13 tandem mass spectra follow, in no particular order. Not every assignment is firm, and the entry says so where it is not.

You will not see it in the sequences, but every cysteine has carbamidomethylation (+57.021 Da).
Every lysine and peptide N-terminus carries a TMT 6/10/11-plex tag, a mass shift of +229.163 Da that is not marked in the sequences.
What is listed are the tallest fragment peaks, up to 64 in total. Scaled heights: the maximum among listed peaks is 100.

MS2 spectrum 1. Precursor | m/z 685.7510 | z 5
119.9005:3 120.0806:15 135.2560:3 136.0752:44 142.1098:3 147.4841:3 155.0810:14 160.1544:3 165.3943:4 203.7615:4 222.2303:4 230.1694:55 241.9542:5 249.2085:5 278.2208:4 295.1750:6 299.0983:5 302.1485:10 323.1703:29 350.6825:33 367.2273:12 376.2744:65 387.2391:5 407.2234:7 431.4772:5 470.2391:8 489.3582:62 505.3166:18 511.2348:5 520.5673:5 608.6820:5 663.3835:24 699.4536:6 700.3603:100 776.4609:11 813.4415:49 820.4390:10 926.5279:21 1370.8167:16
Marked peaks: y1 (376.2744), y2 (489.3582), b1 (367.2273), b4 (700.3603), b4 2+ (350.6825), b5 (813.4415), b5 2+ (407.2234), b6 (926.5279), PG internal (155.0810), PGF internal (302.1485), imm F (120.0806), imm Y (136.0752), tag ion (230.1694)
Sequence: HFADLLPGFLQAVNDSCYQNDDSVLK
Estimated confidence: 60%

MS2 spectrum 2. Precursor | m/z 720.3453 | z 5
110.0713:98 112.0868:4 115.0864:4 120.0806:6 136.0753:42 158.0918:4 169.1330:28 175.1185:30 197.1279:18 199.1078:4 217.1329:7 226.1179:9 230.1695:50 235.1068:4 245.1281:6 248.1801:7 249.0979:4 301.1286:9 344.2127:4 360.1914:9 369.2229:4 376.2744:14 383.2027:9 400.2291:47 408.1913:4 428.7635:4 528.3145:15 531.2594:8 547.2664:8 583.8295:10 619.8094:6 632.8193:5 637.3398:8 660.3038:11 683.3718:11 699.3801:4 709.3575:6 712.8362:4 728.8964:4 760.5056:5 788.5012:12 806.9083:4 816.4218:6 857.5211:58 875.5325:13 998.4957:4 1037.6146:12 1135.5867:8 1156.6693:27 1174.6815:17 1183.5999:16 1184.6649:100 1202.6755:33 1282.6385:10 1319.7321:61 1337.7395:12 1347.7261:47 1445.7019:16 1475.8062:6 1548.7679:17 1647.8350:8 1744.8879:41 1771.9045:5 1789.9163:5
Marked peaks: y1 (175.1185), y3 (400.2291), y6 (699.3801), b1 (344.2127), b3 (788.5012), b4 (875.5325), b7 (1282.6385), b8 (1445.7019), y1-NH3 (158.0918), y3-NH3 (383.2027), b4-H2O (857.5211), b6-H2O (1135.5867), b6-H3PO4 2+ (528.3145), b7-H3PO4 (1184.6649), b7-H2O 2+ (632.8193), b8-H3PO4 (1347.7261), a3 (760.5056), PV-CO internal (169.1330), PV internal (197.1279), PT internal (199.1078), PF-CO internal (217.1329), PQ internal (226.1179), PF internal (245.1281), YH internal (301.1286), PFY internal (408.1913), imm H (110.0713), imm R-NH3 (112.0868), imm F (120.0806), imm Y (136.0753), tag ion (230.1695)
Sequence: NSKSPT[+79.9663]EYHEPVY[+79.9663]ANPFYRPTTPQR
Estimated confidence: 20%
Lower-ranked matches: NSKSPT[+79.9663]EYHEPVYANPFY[+79.9663]RPTTPQR, 20%; NSKS[+79.9663]PTEYHEPVY[+79.9663]ANPFYRPTTPQR, 20%; NSKS[+79.9663]PTEYHEPVYANPFY[+79.9663]RPTTPQR, 15%

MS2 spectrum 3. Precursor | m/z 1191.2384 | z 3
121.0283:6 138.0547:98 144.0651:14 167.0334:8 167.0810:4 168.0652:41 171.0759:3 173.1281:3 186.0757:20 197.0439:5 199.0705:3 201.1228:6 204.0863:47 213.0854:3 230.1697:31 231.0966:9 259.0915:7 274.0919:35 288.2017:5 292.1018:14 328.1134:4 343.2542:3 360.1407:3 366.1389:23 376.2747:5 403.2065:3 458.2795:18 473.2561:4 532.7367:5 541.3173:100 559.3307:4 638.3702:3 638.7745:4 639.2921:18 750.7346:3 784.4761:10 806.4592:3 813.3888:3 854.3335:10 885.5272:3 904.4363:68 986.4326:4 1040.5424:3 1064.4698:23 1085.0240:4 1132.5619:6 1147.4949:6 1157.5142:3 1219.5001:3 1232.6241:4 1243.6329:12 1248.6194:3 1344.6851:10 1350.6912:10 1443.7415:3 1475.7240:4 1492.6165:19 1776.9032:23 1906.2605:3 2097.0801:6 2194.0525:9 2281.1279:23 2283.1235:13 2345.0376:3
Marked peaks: y10 (1350.6912), y14 (1776.9032), b1 (343.2542), b2 (458.2795), b3 (639.2921), b6 (904.4363), b7 (1064.4698), b3-H3PO4 (541.3173), b4-H3PO4 (638.3702), b6-H3PO4 (806.4592), b8-H2O (1147.4949), b11-H2O (1492.6165), TEE internal (360.1407), PSEIK internal (784.4761), PSEIKT internal (885.5272), tag ion (230.1697)
Sequence: IDT[+79.9663]PPACTEESIATPSEIKTENDTVESV
Estimated confidence: 90%
Residues the ladder does not order: P4-A6, T8-T14, P15-I18, K19-V28

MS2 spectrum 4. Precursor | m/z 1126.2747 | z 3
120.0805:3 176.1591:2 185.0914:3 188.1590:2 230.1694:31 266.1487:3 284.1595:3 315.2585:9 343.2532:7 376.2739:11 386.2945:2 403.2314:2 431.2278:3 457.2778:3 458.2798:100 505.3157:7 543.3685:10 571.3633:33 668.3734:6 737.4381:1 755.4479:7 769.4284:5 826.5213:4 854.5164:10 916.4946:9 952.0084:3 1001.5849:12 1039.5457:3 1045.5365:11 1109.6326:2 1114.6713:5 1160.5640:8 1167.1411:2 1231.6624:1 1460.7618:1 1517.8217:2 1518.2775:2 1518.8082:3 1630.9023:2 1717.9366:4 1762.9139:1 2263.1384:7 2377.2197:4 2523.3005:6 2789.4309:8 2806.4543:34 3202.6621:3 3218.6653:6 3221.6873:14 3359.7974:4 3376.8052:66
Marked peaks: y1 (376.2739), y2 (505.3157), y3 (668.3734), y4 (769.4284), y5 (916.4946), y6 (1045.5365), y7 (1160.5640), y8 (1517.8217), y9 (1630.9023), y10 (1717.9366), y12 2+ (952.0084), y16 (2263.1384), y18 (2523.3005), y21 (2806.4543), b1 (343.2532), b2 (458.2798), b3 (571.3633), b5 (755.4479), b6 (854.5164), b7 (1001.5849), b8 (1114.6713), y21-NH3 (2789.4309), b5-H2O (737.4381), a1 (315.2585), a3 (543.3685), a6 (826.5213), prec (3376.8052), PS internal (185.0914), PSV-H2O internal (266.1487), PSV internal (284.1595), PSVF internal (431.2278), imm F (120.0805), tag ion (230.1694)
Sequence: IDIPSVFIGESSANSLKDEFTYEK
Estimated confidence: 99%
Residues the ladder does not order: P4-S5, G9-S12, A13-N14

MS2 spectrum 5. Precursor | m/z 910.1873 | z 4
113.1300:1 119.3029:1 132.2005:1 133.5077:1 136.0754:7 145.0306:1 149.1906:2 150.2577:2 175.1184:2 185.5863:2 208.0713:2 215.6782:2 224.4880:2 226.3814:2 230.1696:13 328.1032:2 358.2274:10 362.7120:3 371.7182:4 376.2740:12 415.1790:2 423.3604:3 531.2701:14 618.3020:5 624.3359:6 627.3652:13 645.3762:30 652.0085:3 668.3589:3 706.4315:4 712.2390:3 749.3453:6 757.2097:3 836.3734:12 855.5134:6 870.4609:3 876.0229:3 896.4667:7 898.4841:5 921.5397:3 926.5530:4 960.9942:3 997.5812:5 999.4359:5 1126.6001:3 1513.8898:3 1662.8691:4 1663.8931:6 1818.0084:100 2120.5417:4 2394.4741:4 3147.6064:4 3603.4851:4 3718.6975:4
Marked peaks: y1 (175.1184), y5 (531.2701), y6 (618.3020), y7 (749.3453), y8 (836.3734), y9 (999.4359), b4 (645.3762), b6 (855.5134), b7 (926.5530), b8 (997.5812), b4-H2O (627.3652), imm Y (136.0754), tag ion (230.1696)
Sequence: VSQTPIAAGTGPNFSLSDLESSSYYSMSPGAMR
Estimated confidence: 90%
Residues the ladder does not order: V1-T4, P5-I6, G9-Y24, P29-M32

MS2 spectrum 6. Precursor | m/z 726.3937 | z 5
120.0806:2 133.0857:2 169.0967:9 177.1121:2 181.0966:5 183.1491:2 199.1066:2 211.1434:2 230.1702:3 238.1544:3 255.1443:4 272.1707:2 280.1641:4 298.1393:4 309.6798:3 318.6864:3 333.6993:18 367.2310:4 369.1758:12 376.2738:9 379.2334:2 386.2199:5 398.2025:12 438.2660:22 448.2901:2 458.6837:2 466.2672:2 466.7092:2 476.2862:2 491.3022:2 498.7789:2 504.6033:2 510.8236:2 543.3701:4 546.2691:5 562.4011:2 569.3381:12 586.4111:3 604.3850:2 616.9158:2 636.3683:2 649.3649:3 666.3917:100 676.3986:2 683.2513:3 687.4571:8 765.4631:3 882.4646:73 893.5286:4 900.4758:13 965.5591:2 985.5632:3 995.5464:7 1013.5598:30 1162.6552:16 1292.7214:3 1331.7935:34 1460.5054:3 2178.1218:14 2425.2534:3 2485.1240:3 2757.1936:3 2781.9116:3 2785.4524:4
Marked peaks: y2 (272.1707), y5 (569.3381), y6 (666.3917), y6 2+ (333.6993), y7 (765.4631), y11 (1162.6552), b1 (367.2310), b2 (438.2660), b4 (636.3683), b4 2+ (318.6864), b6 (900.4758), b7 (1013.5598), y2-NH3 (255.1443), y6-NH3 (649.3649), b4-H2O 2+ (309.6798), b6-H2O (882.4646), b7-H2O (995.5464), b10-H3PO4 (1292.7214), a7 (985.5632), AP internal (169.0967), PT-H2O internal (181.0966), IP-CO internal (183.1491), PT internal (199.1066), IP internal (211.1434), PAE internal (298.1393), PAEA internal (369.1758), PTAQ internal (398.2025), tag ion (230.1702)
Sequence: HAPTYTIPLS[+79.9663]PVLSPTLPAEAPTAQVPPSLPR
Estimated confidence: 45%
Lower-ranked matches: HAPTYTIPLSPVLS[+79.9663]PTLPAEAPTAQVPPSLPR, 35%; HAPTYTIPLSPVLSPT[+79.9663]LPAEAPTAQVPPSLPR, 5%

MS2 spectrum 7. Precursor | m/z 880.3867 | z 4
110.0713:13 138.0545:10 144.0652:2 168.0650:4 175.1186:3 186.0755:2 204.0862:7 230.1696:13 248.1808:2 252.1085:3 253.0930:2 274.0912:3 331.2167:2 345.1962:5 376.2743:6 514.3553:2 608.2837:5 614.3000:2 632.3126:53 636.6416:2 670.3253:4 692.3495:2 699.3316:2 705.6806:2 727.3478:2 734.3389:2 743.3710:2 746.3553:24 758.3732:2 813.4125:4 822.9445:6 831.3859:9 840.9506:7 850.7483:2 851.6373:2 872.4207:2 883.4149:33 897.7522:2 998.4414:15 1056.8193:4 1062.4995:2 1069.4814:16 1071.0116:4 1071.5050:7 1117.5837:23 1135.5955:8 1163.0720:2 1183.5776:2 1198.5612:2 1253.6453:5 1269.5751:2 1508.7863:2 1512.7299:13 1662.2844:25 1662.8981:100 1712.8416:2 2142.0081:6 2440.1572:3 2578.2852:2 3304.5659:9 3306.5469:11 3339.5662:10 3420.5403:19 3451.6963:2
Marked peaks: y1 (175.1186), y5 (632.3126), y6 (746.3553), y7 (883.4149), y8 (998.4414), y9 (1069.4814), y12 2+ (699.3316), b1 (345.1962), b7 2+ (608.2837), y5-H2O (614.3000), b7-H3PO4 (1117.5837), b9-H3PO4 2+ (692.3495), b10-H3PO4 (1512.7299), b11-H3PO4 2+ (813.4125), b12-H3PO4 (1712.8416), b20-H3PO4 2+ (1269.5751), HN internal (252.1085), DH internal (253.0930), imm H (110.0713), tag ion (230.1696)
Sequence: DGS[+79.9663]SKSDHEELSGSS[+79.9663]TNLADHNPSSWR
Estimated confidence: 20%
Lower-ranked matches: DGS[+79.9663]SKSDHEELSGS[+79.9663]STNLADHNPSSWR, 15%; DGSS[+79.9663]KSDHEELSGSS[+79.9663]TNLADHNPSSWR, 15%; DGSSKS[+79.9663]DHEELSGSS[+79.9663]TNLADHNPSSWR, 15%

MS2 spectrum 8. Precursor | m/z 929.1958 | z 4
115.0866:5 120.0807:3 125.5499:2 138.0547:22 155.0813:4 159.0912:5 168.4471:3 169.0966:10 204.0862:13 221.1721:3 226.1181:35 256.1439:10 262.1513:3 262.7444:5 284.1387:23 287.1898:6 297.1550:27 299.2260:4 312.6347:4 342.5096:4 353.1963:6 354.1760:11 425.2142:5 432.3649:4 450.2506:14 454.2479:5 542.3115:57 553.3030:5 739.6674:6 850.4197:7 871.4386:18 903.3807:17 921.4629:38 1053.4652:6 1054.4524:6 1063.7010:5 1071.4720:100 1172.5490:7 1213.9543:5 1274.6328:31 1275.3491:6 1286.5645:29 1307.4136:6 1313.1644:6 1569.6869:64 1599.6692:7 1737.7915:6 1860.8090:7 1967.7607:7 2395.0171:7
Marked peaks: y7 (903.3807), y9 (1071.4720), y11 (1286.5645), y13 (1569.6869), y15 (1737.7915), b1 (287.1898), b6 (850.4197), b7 (921.4629), b11 (1274.6328), y9-H2O (1053.4652), y9-NH3 (1054.4524), b4-H3PO4 (542.3115), GP internal (155.0813), PA internal (169.0966), QP internal (226.1181), PW-CO internal (256.1439), PW internal (284.1387), PAQ internal (297.1550), GPAQ internal (354.1760), imm F (120.0807), imm W (159.0912)
Sequence: GVSS[+79.9663]PIAGPAQPPPWPQPAPWSQPAFYDSSER
Estimated confidence: 65%
Lower-ranked matches: GVS[+79.9663]SPIAGPAQPPPWPQPAPWSQPAFYDSSER, 25%

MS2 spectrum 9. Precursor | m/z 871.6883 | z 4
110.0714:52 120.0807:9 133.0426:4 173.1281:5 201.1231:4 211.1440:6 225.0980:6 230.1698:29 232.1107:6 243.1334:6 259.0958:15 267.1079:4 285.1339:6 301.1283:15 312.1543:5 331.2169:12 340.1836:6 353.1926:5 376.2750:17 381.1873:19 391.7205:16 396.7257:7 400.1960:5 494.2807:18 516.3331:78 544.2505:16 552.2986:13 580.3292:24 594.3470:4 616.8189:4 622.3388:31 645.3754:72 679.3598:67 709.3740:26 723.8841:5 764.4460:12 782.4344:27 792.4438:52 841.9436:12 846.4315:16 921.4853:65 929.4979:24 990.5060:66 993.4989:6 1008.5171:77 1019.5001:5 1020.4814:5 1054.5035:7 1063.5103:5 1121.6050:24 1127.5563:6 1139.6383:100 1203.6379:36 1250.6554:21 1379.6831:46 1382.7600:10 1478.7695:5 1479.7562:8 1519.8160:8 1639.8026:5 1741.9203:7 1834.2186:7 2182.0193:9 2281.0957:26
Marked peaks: y1 (376.2750), y3 (580.3292), y4 (709.3740), y5 (846.4315), y6 (993.4989), y8 (1203.6379), y11 2+ (723.8841), b1 (331.2169), b2 (494.2807), b3 (622.3388), b4 (679.3598), b5 (792.4438), b6 (921.4853), b7 (1008.5171), b8 (1121.6050), b9 (1250.6554), b10 (1379.6831), b15 2+ (1019.5001), b17 (2182.0193), b18 (2281.0957), y3-CH4SO (516.3331), y4-CH4SO (645.3754), y5-CH4SO (782.4344), y6-CH4SO (929.4979), y8-CH4SO (1139.6383), y11-CH4SO (1382.7600), y12-CH4SO (1519.8160), b7-H2O (990.5060), b16-NH3 2+ (1054.5035), a3 (594.3470), a5 (764.4460), SL-CO internal (173.1281), SL internal (201.1231), PI internal (211.1440), HS internal (225.0980), LE internal (243.1334), HE internal (267.1079), FH internal (285.1339), YH internal (301.1283), HSGV internal (381.1873), VYH internal (400.1960), imm H (110.0714), imm F (120.0807), imm C(cam) (133.0426), tag ion (230.1698)
Sequence: TYQGLESLEEVCVYHSGVPIFHEGM[+15.9949]K
Estimated confidence: 99%
Residues the ladder does not order: V11-H15, S16-G17, P19-I20, G24-M25

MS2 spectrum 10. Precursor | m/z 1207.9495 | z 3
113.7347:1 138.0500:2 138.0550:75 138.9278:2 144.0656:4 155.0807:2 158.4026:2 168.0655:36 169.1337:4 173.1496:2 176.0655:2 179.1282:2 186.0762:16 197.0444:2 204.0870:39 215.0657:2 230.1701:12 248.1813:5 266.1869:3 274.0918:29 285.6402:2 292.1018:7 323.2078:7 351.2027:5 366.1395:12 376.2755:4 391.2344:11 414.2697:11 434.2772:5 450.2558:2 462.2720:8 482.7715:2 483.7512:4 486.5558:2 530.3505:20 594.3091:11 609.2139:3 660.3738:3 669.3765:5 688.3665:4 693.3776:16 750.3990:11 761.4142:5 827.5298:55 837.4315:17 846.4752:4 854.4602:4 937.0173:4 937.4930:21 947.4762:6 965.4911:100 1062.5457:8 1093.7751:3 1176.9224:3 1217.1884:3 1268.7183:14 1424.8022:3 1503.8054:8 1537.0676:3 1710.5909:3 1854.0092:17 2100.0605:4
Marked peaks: y5 (827.5298), y5 2+ (414.2697), y9 (1268.7183), b2 (450.2558), b4 (594.3091), b5 (693.3776), b6 (750.3990), b7 (837.4315), b8 (965.4911), b9 (1062.5457), y10-H3PO4 2+ (669.3765), y12-H3PO4 2+ (761.4142), b8-H2O (947.4762), a8 (937.4930), PGPV internal (351.2027), PPPV internal (391.2344), PPPVA internal (462.2720), tag ion (230.1701)
Sequence: YGGSVGSQPPPVAPEPGPVPSS[+79.9663]PSQEPPTKR
Estimated confidence: 85%
Residues the ladder does not order: Y1-G2, G3-S4, P10-S22, P23-E26, P27-R31

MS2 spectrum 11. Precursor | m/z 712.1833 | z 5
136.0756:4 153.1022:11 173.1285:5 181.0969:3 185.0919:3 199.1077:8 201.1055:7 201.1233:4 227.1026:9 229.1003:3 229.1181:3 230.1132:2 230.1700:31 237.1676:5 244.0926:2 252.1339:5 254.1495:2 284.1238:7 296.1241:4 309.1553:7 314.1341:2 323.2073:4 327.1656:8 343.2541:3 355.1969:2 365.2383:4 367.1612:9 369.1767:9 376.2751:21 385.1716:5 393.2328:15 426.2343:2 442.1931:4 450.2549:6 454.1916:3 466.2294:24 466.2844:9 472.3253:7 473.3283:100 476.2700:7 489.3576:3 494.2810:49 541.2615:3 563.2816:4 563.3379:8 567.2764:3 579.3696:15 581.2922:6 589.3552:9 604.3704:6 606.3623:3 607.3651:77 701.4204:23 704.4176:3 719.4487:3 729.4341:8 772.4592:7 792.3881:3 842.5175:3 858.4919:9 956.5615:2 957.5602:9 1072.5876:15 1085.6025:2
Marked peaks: y1 (376.2751), y2 (473.3283), y2 2+ (237.1676), y3 (604.3704), y4 (701.4204), y5 (772.4592), b1 (393.2328), b2 (494.2810), b3 (607.3651), b4 (704.4176), b6 (858.4919), b7 (957.5602), b8 (1072.5876), b2-H2O (476.2700), b3-H2O (589.3552), a1 (365.2383), a2 (466.2844), a3 (579.3696), SL-CO internal (173.1285), PT-H2O internal (181.0969), SP internal (185.0919), PT internal (199.1077), PM-CO internal (201.1055), SL internal (201.1233), PE internal (227.1026), PM internal (229.1003), VE internal (229.1181), TQ internal (230.1132), PPG internal (252.1339), PGV internal (254.1495), PEG internal (284.1238), DPT-H2O internal (296.1241), PTQ-H2O internal (309.1553), DPT internal (314.1341), PTQ internal (327.1656), PGVD internal (369.1767), PEGT internal (385.1716), PTQV internal (426.2343), DPTQ internal (442.1931), PPGVD internal (466.2294), PPGVDP internal (563.2816), PGVDPT internal (567.2764), imm Y (136.0756), tag ion (230.1700)
Sequence: YTLPPGVDPTQVSSSLSPEGTLTVEAPMPK
Estimated confidence: 90%
Residues the ladder does not order: P5-G6, P9-E25

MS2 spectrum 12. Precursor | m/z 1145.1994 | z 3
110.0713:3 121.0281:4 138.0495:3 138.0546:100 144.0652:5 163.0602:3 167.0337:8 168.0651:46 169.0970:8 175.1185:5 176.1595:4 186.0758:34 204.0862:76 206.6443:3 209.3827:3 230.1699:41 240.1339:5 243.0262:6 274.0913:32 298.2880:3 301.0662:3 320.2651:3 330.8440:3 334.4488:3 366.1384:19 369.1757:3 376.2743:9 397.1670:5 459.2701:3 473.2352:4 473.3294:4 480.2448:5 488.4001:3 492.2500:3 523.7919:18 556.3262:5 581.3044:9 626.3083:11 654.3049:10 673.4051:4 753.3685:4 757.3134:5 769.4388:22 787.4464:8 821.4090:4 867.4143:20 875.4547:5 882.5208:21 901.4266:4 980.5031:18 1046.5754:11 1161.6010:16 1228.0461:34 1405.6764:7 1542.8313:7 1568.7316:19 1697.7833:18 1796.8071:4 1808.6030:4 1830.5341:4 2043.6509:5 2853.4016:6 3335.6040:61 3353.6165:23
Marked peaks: y1 (175.1185), y6 2+ (459.2701), y7 (1046.5754), y7 2+ (523.7919), y8 (1161.6010), y8 2+ (581.3044), y10 (1405.6764), y11 (1568.7316), y12 (1697.7833), b1 (397.1670), b4 (654.3049), b5 (753.3685), b6 (867.4143), b7 (980.5031), b4-H3PO4 (556.3262), b6-H3PO4 (769.4388), b7-H3PO4 (882.5208), a1 (369.1757), a4 (626.3083), PAA internal (240.1339), tag ion (230.1699)
Sequence: S[+79.9663]TGVVNIPAAECLDEYEDDEAGQKER
Estimated confidence: 85%
Lower-ranked matches: ST[+79.9663]GVVNIPAAECLDEYEDDEAGQKER, 5%
Residues the ladder does not order: T2-V4, P8-D14, E17-D18, A21-E25

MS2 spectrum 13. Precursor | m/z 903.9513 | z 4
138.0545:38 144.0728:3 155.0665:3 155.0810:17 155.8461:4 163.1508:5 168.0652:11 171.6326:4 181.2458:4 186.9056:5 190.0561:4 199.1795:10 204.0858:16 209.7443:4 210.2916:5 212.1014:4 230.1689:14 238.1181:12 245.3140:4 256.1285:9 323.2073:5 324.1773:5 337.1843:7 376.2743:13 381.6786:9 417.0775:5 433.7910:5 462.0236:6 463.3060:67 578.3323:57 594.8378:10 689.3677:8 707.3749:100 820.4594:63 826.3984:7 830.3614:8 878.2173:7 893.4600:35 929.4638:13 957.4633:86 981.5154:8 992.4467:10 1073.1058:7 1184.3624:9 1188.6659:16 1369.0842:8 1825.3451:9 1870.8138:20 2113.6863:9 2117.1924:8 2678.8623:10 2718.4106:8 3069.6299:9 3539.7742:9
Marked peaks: y1 (376.2743), y2 (463.3060), y3 (578.3323), y4 (707.3749), y5 (820.4594), y9 (1188.6659), y9 2+ (594.8378), b12 2+ (830.3614), b14 (1870.8138), b15 2+ (992.4467), y4-H2O (689.3677), b7-H3PO4 (957.4633), PG internal (155.0810), PN internal (212.1014), PGT-H2O internal (238.1181), PGT internal (256.1285), tag ion (230.1689)
Sequence: NS[+79.9663]PM[+15.9949]AQTPPCHLPNIPGVTSPGTLIEDSK
Estimated confidence: 50%
Lower-ranked matches: NSPM[+15.9949]AQT[+79.9663]PPCHLPNIPGVTSPGTLIEDSK, 40%

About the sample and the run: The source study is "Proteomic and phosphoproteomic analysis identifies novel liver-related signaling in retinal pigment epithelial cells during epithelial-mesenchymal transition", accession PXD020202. Sample: Homo sapiens. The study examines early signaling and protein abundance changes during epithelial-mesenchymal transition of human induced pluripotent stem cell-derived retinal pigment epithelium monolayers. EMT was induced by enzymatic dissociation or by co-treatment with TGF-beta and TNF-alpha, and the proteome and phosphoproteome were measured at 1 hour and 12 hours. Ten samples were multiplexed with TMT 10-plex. The enzyme used for digestion was trypsin. Which instrument? Q Exactive. The peak lists were processed by MaxQuant, which moves fragments of known charge to their 1+ m/z.